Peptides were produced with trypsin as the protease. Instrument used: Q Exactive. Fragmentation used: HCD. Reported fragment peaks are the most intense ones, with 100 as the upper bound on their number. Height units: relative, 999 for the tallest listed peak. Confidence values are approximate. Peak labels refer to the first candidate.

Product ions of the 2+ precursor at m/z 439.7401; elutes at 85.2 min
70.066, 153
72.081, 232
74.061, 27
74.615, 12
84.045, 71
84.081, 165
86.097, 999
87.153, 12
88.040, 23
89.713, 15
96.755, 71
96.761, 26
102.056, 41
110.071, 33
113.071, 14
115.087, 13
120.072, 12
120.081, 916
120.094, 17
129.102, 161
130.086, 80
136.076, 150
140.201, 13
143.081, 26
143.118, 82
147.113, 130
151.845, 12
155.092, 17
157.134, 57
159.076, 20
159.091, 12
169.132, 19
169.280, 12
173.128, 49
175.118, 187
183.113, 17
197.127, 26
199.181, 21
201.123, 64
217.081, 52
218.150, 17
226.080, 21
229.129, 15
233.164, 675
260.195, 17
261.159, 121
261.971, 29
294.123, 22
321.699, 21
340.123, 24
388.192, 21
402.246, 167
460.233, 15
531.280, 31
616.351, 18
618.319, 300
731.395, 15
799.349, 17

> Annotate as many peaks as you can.
175.118 is y1 +R | 402.246 is y4 +GVA | 618.319 is y6 +SE | 731.395 is y7 +L | 261.159 is b2 +FL | 229.129 is y2-NH3 | 233.164 is a2 | 173.128 is internal LS-CO | 183.113 is internal LS-H2O | 201.123 is internal LS | 217.081 is internal SE | 72.081 is imm V | 84.045 is imm E-H2O | 86.097 is imm L/I | 102.056 is imm E | 120.081 is imm F

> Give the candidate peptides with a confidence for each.
FLSEGVAR
P(correct): 0.95

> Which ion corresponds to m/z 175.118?
m/z 175.118 represents y1, namely the last residue (R), charge 1+.

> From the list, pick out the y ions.
y1, y4, y6 and y7.